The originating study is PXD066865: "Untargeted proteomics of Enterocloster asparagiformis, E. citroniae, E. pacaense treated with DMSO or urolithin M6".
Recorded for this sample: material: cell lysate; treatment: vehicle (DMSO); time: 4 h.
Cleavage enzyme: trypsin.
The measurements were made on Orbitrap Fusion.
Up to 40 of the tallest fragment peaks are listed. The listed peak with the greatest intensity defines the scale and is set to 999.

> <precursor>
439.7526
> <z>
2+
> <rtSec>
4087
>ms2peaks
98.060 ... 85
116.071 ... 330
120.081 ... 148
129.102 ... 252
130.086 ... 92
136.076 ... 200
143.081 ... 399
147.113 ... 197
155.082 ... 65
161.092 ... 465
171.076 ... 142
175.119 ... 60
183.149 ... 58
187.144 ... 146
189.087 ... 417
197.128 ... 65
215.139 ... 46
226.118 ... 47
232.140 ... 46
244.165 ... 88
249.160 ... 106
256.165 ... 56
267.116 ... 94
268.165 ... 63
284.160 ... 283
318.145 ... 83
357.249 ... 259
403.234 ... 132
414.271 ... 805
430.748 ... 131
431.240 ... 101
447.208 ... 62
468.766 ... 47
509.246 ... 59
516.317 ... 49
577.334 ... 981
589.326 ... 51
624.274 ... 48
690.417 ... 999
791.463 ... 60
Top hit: STLYGPLK - almost certain, 99%
Theoretical neutral mass: 877.4909 Da
Precursor mass error: -0.3 ppm
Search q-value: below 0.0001
Neutral mass: 877.491 Da
Order not shown by the fragments: P6-L7
Marked peaks:
147.11: y_1+
357.25: y_3+
414.27: y_4+
577.33: y_5+
690.42: y_6+
791.46: y_7+
189.09: b_2+
129.10: y_1-H2O+
130.09: y_1-NH3+
171.08: b_2-H2O+
284.16: b_3-H2O+
161.09: a_2+
430.75: prec-H2O++
431.24: prec-NH3++
155.08: GP internal
187.14: TL-CO internal
197.13: TL-H2O internal
215.14: TL internal
268.17: GPL internal
318.15: YGP internal
136.08: Imm-Y